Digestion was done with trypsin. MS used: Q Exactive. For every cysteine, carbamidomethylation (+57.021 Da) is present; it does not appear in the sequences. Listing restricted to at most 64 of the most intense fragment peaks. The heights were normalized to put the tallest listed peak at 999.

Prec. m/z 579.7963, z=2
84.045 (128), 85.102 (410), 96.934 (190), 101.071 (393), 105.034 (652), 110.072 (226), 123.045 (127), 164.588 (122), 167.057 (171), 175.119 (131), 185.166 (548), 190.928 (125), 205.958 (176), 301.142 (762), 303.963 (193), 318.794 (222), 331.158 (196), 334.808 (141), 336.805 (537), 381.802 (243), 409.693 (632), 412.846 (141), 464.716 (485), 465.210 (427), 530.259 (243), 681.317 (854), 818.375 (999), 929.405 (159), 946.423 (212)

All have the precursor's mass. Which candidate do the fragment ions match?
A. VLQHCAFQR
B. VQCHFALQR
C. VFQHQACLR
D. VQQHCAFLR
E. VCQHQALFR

The peptide is VLQHCAFQR (A).

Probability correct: 0.99
Labelled peaks:
ion	m/z
y6	818.375
y5	681.317
y6^2	409.693
a2	185.166
y7-NH3^2	465.210
immonium Q	101.071
y8^2	530.259
immonium H	110.072
y7	946.423
y7-NH3	929.405
y1	175.119
immonium Q-NH3	84.045